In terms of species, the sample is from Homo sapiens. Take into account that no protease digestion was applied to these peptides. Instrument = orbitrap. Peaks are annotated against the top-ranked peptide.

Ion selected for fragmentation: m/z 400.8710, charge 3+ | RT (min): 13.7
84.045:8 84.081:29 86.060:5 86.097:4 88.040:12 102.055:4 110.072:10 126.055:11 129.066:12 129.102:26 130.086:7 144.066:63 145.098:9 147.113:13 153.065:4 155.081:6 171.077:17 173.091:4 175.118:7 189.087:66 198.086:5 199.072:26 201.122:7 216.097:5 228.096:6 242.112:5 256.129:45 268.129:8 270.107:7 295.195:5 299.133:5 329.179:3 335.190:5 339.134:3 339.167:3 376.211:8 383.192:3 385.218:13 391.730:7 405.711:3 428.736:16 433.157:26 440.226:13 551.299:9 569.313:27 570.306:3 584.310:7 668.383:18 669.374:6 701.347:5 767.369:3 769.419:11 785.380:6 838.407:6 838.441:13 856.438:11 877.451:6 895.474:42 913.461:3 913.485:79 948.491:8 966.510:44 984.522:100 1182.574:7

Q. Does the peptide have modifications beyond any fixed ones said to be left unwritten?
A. Nope.

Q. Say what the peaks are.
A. 147.113 y1 +K, 569.313 y4 +ERH, 668.383 y5 +V, 385.218 y6++ +T, 428.736 y7++ +S, 913.485 y8 +G, 984.522 y9 +A, 129.102 y1-H2O, 130.086 y1-NH3, 551.299 y4-H2O, 376.211 y6-H2O++, 895.474 y8-H2O, 966.510 y9-H2O, 199.072 b2-H2O, 270.107 b3-H2O, 88.040 a1, 189.087 a2, 129.066 internal AG, 145.098 internal TA-CO, 155.081 internal TA-H2O, 173.091 internal TA, 198.086 internal AGS-H2O, 201.122 internal TV, 216.097 internal AGS, 84.045 imm E-H2O, 84.081 imm K-NH3, 102.055 imm E, 110.072 imm H

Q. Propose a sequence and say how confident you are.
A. DTAGSTVERHK
Confidence in the match: confident, 99%

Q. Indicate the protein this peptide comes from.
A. Zinc finger protein 710 (ZNF710, Q8N1W2), residues 257 to 267.

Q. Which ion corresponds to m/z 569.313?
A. m/z 569.313 corresponds to y4, i.e. the last 4 residues (ERHK), charge 1+.

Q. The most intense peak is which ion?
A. The peak at m/z 984.522 belongs to y9, i.e. the last 9 residues (AGSTVERHK), charge 1+.